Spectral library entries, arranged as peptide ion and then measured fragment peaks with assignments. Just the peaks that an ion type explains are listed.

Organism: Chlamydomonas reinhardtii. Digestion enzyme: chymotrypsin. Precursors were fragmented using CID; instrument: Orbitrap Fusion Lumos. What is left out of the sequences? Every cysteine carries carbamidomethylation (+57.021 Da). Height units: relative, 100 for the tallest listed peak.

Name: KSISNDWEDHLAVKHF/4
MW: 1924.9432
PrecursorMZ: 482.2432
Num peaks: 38
159.092 8 immonium W
166.086 6 y1
284.501 3 y7^3+
303.145 4 y2
317.109 4 SND internal
323.163 5 b6^2+
329.218 7 b3
398.240 4 b4-18
407.197 6 b7-18^2+
407.689 6 b7-17^2+
416.201 10 b7^2+
416.250 3 b4
426.247 9 y7^2+
427.883 26 y10^3+
428.217 29 y10^3+ isotope
466.225 5 b12^3+
466.559 9 b12^3+ isotope
474.756 3 y8-18^2+
477.742 5 prec-18^4+
477.988 8 prec-17^4+
513.265 6 b5-17
530.291 5 b5
533.252 3 y13^3+
539.278 15 y9-18^2+
548.282 100 y9^2+
587.628 4 b15^3+
587.961 8 b15^3+ isotope
599.954 12 y15^3+
600.290 22 y15^3+ isotope
627.309 3 b6-18
628.292 9 b6-17
641.323 44 y10^2+
645.319 29 b6
698.834 10 b12^2+
699.336 11 b12^2+ isotope
790.861 8 y13-17^2+
799.372 11 y13^2+
799.875 17 y13^2+ isotope
Reliability: firm, 99%